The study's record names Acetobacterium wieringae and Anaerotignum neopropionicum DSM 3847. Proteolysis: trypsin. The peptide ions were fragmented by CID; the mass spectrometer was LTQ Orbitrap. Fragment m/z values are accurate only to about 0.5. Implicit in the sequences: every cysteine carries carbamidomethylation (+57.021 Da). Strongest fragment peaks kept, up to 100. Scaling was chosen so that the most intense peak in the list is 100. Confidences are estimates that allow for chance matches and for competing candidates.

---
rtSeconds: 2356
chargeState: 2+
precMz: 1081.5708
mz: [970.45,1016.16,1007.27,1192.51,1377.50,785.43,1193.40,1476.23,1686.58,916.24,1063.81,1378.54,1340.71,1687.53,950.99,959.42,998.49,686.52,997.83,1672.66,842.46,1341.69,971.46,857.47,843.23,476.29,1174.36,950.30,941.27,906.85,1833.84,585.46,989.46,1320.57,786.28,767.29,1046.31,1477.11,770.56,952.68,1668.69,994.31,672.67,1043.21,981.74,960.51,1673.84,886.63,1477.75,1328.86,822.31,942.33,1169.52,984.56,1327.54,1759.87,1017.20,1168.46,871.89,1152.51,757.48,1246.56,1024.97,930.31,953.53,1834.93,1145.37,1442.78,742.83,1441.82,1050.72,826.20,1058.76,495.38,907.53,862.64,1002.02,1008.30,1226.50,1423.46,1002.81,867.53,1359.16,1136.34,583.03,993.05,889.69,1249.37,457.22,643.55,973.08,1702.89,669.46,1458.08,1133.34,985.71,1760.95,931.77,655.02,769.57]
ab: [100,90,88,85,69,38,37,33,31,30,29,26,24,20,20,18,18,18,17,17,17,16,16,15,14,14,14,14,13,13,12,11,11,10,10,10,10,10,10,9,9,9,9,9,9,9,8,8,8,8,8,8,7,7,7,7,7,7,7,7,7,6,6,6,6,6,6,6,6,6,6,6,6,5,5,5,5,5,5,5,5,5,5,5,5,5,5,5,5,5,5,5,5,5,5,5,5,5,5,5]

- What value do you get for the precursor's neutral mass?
  Using (m/z − 1.00728) × 2, the mass is 2161.127 Da.

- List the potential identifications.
  LSKFPIVGQPTGDTCASASIL
P(correct): 99%

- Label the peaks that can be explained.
  476.29 = b4; 669.46 = b6-NH3; 686.52 = b6; 757.48 = a7; 767.29 = b7-H2O; 785.43 = b7; 786.28 = b7 isotope; 822.31 = y8; 842.46 = b8; 959.42 = b19 2+; 970.45 = b9; 971.46 = b9 isotope; 981.74 = y19 2+; 994.31 = y10; 1016.16 = b20 2+ or y20-H2O 2+; 1024.97 = y20 2+; 1168.46 = b11; 1174.36 = y12-H2O; 1192.51 = y12; 1193.40 = y12 isotope; 1320.57 = y13; 1340.71 = b13; 1341.69 = b13 isotope; 1377.50 = y14; 1378.54 = y14 isotope; 1441.82 = b14; 1442.78 = b14 isotope; 1476.23 = y15; 1477.11 = y15 isotope; 1668.69 = y17-H2O; 1672.66 = b16; 1673.84 = b16 isotope; 1686.58 = y17; 1687.53 = y17 isotope; 1759.87 = b17; 1760.95 = b17 isotope; 1833.84 = y18; 1834.93 = y18 isotope

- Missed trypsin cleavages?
  Missed cleavages: 1; C-terminal to K3.

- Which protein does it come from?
  Peptidase C39-like domain-containing protein (CLNEO_23440, A0A136WCX2, Anaerotignum neopropionicum), residues 228 to 248.

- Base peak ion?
  The signal at m/z 970.45 is annotated b9: the first 9 residues (LSKFPIVGQ), charge 1+.

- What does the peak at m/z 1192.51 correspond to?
  m/z 1192.51 is labelled y12, which refers to the last 12 residues (PTGDTCASASIL), charge 1+.